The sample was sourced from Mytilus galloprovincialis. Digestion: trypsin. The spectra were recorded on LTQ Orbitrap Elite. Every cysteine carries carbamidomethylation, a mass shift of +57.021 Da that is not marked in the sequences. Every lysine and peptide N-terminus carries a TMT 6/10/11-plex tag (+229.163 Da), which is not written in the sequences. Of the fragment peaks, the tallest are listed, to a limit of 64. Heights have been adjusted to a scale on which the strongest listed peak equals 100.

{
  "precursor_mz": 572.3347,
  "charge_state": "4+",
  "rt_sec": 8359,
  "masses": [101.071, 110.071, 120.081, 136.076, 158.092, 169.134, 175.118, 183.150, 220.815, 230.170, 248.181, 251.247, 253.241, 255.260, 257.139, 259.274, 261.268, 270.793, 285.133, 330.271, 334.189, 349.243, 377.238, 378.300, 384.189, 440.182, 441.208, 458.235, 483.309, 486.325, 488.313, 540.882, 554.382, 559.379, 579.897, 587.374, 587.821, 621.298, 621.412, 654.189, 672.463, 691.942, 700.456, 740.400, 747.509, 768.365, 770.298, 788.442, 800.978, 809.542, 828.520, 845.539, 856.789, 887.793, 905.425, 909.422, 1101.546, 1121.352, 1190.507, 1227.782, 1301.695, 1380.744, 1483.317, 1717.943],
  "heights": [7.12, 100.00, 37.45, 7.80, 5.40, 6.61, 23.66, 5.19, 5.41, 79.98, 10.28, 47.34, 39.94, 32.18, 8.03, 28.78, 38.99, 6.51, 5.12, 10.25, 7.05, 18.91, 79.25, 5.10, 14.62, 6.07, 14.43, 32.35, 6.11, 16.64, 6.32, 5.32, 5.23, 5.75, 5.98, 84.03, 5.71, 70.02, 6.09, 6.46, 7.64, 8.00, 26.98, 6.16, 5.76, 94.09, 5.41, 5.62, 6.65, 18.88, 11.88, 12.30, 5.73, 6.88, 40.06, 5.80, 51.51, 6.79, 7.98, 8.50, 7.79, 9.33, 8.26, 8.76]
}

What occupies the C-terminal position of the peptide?
Arginine (R)

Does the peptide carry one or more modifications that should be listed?
Negative.

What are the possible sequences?
FPLLQKPVHFYGPER
Estimated confidence: 0.99

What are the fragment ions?
101.071 = Imm-Q | 110.071 = Imm-H | 120.081 = Imm-F | 136.076 = Imm-Y | 158.092 = y1-NH3 | 175.118 = y1 | 230.170 = cleaved tag | 257.139 = internal-HF-CO | 285.133 = internal-HF | 334.189 = internal-PVH | 349.243 = a1 | 377.238 = b1 | 384.189 = y3-NH3 | 441.208 = y4-NH3 | 458.235 = y4 | 486.325 = internal-QK | 554.382 = internal-KPV | 559.379 = a3 | 587.374 = b3 | 621.298 = y5 | 672.463 = a4 | 700.456 = b4 | 768.365 = y6 | 809.542 = internal-PLLQK | 828.520 = b5 | 905.425 = y7 | 1101.546 = y9

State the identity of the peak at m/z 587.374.
The ion b3 gives the peak at m/z 587.374; it corresponds to the first 3 residues (FPL), charge 1+.